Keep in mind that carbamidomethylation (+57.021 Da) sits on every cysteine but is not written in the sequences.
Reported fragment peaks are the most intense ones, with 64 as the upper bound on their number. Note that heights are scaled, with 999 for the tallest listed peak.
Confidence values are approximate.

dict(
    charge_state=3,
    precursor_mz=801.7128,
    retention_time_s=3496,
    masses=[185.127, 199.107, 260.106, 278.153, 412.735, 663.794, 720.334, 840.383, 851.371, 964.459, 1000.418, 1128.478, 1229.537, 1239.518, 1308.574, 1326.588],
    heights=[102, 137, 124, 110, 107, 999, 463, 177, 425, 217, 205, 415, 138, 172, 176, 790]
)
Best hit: LAMQEFMILPTGACNFTEAMK
Certainty: 0.99
Modified residues: only the fixed ones
Matched intensity: 94%
Cleavages seen: 10 of 20
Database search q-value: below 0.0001
Protein: Enolase (NEZAVI_LOCUS12831, A0A9P0HMG5)
Protein positions: 180-200
Matched peaks:
- b2, 185.127
- int. PT, 199.107
- int. MQ, 260.106
- y2, 278.153
- y12++, 663.794
- b6, 720.334
- y7, 840.383
- b7, 851.371
- b8, 964.459
- y8, 1000.418
- y10, 1128.478
- y11, 1229.537
- y12-H2O, 1308.574
- y12, 1326.588

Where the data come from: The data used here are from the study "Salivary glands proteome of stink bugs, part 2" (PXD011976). Sample organism: Nezara viridula. Sample details: material: salivary glands; sex and stage: mature female; extract: soluble protein extract, trypsin digest. Digestion: trypsin. Instrument = Q Exactive Plus.